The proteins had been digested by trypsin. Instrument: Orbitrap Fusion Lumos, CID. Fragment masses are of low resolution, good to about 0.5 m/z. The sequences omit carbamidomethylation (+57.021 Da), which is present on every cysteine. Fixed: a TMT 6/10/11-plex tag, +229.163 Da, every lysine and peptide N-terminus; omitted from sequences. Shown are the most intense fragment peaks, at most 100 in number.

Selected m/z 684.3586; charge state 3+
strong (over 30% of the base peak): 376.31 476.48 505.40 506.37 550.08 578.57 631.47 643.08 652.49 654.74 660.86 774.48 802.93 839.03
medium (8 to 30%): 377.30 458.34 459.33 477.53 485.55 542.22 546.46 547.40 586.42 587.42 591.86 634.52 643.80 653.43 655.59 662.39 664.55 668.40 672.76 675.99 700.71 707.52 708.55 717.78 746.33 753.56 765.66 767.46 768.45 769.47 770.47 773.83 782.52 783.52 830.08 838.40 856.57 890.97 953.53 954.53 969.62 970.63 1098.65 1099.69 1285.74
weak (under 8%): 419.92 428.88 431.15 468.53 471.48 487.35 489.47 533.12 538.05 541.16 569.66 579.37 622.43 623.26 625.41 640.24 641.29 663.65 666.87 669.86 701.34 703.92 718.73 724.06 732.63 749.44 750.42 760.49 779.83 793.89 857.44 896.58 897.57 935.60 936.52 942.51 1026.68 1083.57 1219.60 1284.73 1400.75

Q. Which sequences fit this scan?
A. DLPVDSLEGEDFEK - high

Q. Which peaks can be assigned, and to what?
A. 376.31 = y1 +K; 505.40 = y2 +E; 652.49 = y3 +F; 767.46 = y4 +D; 896.58 = y5 +E; 953.53 = y6 +G; 458.34 = b2 +DL; 856.57 = b6; 969.62 = b7 +L; 485.55 = b7 2+; 1098.65 = b8 +E; 550.08 = b8 2+; 578.57 = b9 2+ +G; 1284.73 = b10 +E; 643.08 = b10 2+; 700.71 = b11 2+ +D; 773.83 = b12 2+ +F; 487.35 = y2-H2O; 935.60 = y6-H2O; 476.48 = b7-H2O 2+; 377.30 = y1 isotope; 506.37 = y2 isotope; 653.43 = y3 isotope; 768.45 = y4 isotope; 857.44 = b6 isotope; 954.53 = y6 isotope

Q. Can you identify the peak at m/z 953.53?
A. At m/z 953.53: y6, corresponding to the last 6 residues (GEDFEK), charge 1+.